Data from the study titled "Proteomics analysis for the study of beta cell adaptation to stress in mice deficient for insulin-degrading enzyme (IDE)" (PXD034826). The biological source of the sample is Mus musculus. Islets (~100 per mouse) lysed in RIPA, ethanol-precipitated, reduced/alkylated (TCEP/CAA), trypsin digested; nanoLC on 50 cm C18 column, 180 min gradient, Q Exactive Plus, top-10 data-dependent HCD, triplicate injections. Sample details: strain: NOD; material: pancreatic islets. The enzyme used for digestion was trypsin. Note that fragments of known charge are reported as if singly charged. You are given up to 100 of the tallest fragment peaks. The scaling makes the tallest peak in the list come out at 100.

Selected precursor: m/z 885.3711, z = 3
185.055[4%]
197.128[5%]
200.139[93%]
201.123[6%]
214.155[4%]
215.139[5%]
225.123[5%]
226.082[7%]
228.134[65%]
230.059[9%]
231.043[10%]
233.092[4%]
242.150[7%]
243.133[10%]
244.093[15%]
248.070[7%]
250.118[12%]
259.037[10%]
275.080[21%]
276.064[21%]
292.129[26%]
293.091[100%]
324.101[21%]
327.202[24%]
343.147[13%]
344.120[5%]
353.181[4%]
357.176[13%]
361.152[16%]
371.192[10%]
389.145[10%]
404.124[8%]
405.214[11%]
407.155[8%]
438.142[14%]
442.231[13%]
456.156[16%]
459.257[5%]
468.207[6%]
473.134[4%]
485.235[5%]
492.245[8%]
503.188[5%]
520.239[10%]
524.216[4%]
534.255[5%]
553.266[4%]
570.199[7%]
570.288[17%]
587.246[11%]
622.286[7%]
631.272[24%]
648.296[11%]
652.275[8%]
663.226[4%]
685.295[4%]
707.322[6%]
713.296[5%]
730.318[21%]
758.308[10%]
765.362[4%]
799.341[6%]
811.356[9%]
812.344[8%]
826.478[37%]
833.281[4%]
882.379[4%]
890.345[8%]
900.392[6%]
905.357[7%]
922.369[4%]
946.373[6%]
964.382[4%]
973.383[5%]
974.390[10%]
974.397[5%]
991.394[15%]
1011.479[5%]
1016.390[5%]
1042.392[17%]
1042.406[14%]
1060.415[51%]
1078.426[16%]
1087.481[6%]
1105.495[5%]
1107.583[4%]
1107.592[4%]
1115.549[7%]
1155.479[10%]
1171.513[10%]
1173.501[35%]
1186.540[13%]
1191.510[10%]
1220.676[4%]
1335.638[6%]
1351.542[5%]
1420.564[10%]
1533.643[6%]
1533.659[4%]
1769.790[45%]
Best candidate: (+57.02)-GIVDQC(+57.02)C(+57.02)TSIC(+57.02)SLYQLENYC(+57.02)N [more likely than not]
Fragment matches: 293.091 = y2; 456.156 = y3; 570.199 = y4; 228.134 = b2; 327.202 = b3; 442.231 = b4; 570.288 = b5; 730.318 = b6; 890.345 = b7; 991.394 = b8; 1078.426 = b9; 1191.510 = b10; 1351.542 = b11; 275.080 = y2-H2O; 276.064 = y2-NH3; 438.142 = y3-H2O; 922.369 = y7-H2O; 553.266 = b5-NH3; 713.296 = b6-NH3; 973.383 = b8-H2O; 1060.415 = b9-H2O; 1173.501 = b10-H2O; 1420.564 = b12-H2O; 1533.643 = b13-H2O; 200.139 = a2; 201.123 = SI internal; 214.155 = QL-CO internal; 215.139 = LE-CO internal; 225.123 = LE-H2O internal; 230.059 = C(+57.02)S-H2O internal; 242.150 = QL internal; 243.133 = LE internal; 244.093 = DQ internal; 248.070 = C(+57.02)S internal; 292.129 = YQ internal; 324.101 = YC(+57.02) internal; 353.181 = QLE-H2O internal; 357.176 = LEN internal; 361.152 = SIC(+57.02) internal; 371.192 = QLE internal; 389.145 = ENY-H2O internal; 404.124 = DQC(+57.02) internal; 405.214 = LYQ internal; 407.155 = ENY internal; 485.235 = QLEN internal; 492.245 = SLYQ internal; 503.188 = VDQC(+57.02) internal; 520.239 = LENY internal; 524.216 = C(+57.02)SLY internal; 534.255 = YQLE internal